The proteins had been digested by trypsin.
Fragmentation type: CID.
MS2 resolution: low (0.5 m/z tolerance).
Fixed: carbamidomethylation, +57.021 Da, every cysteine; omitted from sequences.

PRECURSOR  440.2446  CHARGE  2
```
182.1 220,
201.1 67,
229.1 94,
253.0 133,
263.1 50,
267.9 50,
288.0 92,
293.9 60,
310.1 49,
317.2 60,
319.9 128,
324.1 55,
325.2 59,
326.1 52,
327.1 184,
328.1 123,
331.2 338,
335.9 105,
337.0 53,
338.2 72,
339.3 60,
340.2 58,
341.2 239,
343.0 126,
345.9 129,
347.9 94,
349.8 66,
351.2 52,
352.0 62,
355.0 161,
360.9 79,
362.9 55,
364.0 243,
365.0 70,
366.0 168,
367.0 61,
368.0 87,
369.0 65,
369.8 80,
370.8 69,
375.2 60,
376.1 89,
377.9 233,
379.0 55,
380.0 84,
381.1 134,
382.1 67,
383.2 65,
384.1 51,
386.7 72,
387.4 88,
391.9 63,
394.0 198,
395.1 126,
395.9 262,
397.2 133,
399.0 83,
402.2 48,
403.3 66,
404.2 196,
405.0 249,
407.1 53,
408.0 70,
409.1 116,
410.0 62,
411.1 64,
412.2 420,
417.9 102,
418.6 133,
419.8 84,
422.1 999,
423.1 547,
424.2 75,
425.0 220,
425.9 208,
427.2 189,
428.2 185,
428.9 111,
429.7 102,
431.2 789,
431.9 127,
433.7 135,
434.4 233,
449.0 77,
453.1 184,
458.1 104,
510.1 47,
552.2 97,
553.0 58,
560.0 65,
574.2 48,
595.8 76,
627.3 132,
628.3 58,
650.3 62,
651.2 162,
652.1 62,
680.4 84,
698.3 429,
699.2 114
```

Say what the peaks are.
* 431.2 = precursor-H2O^2
* 698.3 = b7
* 182.1 = y1
* 427.2 = b4
* 453.1 = y4
* 651.2 = y6
* 253.0 = y2
* 627.3 = b6
* 328.1 = b3
* 409.1 = b4-H2O
* 699.2 = b7 M+1
* 552.2 = y5
* 229.1 = b2
* 201.1 = a2
* 652.1 = y6 M+1
* 628.3 = b6 M+1
* 310.1 = b3-H2O

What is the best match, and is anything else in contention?
DLVVSLAY
Estimated confidence: confident

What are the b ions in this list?
b2, b3, b4, b6 and b7.

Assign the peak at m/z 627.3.
You are looking at b6 at m/z 627.3, which corresponds to the first 6 residues (DLVVSL), charge 1+.

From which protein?
FKBP-type peptidyl-prolyl cis-trans isomerase SlyD (slyD, P0A9L1), residues 6 to 13.

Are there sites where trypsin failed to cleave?
None.